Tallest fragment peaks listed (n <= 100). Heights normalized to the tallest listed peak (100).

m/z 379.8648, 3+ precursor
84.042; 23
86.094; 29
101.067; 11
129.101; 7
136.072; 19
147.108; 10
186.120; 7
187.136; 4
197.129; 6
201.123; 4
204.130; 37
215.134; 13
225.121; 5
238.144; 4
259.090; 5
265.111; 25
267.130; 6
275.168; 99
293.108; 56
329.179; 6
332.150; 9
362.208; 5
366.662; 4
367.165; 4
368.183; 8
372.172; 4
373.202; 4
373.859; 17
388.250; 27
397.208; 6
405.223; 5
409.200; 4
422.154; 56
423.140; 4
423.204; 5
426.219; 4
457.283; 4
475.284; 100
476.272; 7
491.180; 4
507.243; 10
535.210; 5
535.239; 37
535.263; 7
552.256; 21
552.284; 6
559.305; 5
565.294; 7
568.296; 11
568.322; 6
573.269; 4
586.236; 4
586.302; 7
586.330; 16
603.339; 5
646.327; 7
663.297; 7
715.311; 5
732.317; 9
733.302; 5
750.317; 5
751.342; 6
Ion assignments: 204.130 -> y2 +GK | 275.168 -> y3 +A | 388.250 -> y4 +L | 475.284 -> y5 +S | 238.144 -> y5++ | 603.339 -> y6 +Q | 293.108 -> b2 +YE | 422.154 -> b3 +E | 535.239 -> b4 +L | 663.297 -> b5 +Q | 750.317 -> b6 +S | 129.101 -> y1-H2O | 186.120 -> y4-NH3++ | 457.283 -> y5-H2O | 586.330 -> y6-NH3 | 732.317 -> b6-H2O | 733.302 -> b6-NH3 | 265.111 -> a2 | 507.243 -> a4 | 373.859 -> p-H2O+++ | 201.123 -> internal SL | 259.090 -> internal EE | 329.179 -> internal LQS | 372.172 -> internal EEL | 84.042 -> immonium E-H2O | 86.094 -> immonium L/I | 136.072 -> immonium Y
Assignment: YEELQSLAGK (confidence 0.90)
Calculated mass: 1136.5714 Da | Precursor error: +1.1 ppm | Intensity explained: 73% | Cleavages seen: 7 of 9 | Protein: Keratin, type II cytoskeletal 8 (KRT8, P05787) | Organism: Homo sapiens | Neutral mass: 1136.573 Da

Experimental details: Derived from Homo sapiens. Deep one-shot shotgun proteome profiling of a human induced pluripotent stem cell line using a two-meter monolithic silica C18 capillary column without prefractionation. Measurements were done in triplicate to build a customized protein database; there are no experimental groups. The sample: strain: induced pluripotent stem cell line 606A1, passage 46; material: cell lysate. Enzyme: trypsin. Acquisition instrument: TripleTOF 5600.